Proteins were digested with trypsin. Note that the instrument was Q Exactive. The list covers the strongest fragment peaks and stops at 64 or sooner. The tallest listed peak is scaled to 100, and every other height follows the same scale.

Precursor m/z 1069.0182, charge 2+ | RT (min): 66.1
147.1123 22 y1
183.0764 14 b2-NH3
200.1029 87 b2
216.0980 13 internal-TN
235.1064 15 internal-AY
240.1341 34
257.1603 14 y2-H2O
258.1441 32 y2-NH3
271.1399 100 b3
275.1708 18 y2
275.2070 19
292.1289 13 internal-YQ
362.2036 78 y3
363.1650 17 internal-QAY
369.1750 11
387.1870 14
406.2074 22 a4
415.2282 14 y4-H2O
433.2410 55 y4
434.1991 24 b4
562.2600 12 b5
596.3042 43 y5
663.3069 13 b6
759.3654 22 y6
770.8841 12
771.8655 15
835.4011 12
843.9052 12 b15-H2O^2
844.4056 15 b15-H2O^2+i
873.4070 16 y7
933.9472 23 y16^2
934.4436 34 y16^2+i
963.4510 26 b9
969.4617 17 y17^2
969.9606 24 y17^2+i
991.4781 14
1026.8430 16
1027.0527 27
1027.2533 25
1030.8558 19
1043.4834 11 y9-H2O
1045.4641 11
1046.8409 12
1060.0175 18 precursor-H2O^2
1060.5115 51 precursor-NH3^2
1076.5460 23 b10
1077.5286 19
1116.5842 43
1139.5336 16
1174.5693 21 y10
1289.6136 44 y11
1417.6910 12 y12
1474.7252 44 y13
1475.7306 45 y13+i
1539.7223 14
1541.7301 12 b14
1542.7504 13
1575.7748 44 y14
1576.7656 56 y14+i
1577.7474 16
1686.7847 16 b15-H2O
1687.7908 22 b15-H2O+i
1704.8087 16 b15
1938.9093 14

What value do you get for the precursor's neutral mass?
Applying (m/z − 1.00728) × 2 yields 2136.022 Da.

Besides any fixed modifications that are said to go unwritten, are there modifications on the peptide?
No, there is none to report.

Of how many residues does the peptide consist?
19 residues long.

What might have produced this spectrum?
#1 AQAYQTGKDISTNYYASQK	99%

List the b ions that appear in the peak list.
b2, b3, b4, b5, b6, b9, b10, b14 and b15.